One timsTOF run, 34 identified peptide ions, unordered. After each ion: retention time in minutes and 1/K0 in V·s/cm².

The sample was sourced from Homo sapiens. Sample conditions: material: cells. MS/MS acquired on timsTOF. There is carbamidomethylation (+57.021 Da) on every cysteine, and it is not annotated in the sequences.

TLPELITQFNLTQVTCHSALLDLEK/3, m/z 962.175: 85.7 min, 1/K0 1.059
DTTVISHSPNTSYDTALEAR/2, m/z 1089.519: 36.3 min, 1/K0 1.260
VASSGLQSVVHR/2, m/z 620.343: 20.3 min, 1/K0 0.967
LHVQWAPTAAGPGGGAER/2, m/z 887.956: 36.6 min, 1/K0 1.104
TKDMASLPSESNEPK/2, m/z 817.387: 18.1 min, 1/K0 1.032
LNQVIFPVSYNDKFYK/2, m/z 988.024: 60.5 min, 1/K0 1.202
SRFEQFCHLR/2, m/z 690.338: 22.9 min, 1/K0 1.004
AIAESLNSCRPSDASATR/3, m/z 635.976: 19.3 min, 1/K0 0.839
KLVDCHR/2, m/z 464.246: 6.7 min, 1/K0 0.798
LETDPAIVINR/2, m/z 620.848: 42.7 min, 1/K0 0.939
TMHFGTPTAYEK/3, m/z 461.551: 27.3 min, 1/K0 0.766
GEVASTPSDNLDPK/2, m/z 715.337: 20.8 min, 1/K0 0.985
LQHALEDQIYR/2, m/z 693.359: 25.8 min, 1/K0 0.957
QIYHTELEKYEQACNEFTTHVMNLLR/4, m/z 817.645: 78.9 min, 1/K0 0.940
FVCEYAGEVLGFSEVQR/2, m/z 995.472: 69.5 min, 1/K0 1.163
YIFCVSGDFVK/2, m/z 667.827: 64.1 min, 1/K0 0.985
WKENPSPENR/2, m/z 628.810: 8.6 min, 1/K0 0.924
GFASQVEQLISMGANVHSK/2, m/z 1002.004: 77.3 min, 1/K0 1.259
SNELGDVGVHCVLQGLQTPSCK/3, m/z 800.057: 57.5 min, 1/K0 0.944
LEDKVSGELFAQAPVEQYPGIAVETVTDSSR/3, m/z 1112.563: 74.6 min, 1/K0 1.115
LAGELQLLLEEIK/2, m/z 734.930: 86.4 min, 1/K0 1.019
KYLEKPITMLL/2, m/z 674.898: 59.4 min, 1/K0 0.982
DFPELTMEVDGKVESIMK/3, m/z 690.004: 77.6 min, 1/K0 0.938
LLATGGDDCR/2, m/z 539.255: 13.3 min, 1/K0 0.897
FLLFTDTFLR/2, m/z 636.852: 85.9 min, 1/K0 0.946
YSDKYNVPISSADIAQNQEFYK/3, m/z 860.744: 52.0 min, 1/K0 0.973
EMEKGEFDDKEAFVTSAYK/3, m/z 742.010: 37.3 min, 1/K0 0.962
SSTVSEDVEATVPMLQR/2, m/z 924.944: 57.4 min, 1/K0 1.129
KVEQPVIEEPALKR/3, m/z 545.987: 25.9 min, 1/K0 0.864
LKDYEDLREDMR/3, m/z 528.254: 27.0 min, 1/K0 0.807
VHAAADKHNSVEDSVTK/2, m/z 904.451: 7.3 min, 1/K0 1.136
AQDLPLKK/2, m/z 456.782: 11.8 min, 1/K0 0.831
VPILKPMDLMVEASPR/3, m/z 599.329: 68.0 min, 1/K0 0.835
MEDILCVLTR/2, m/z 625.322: 73.7 min, 1/K0 0.935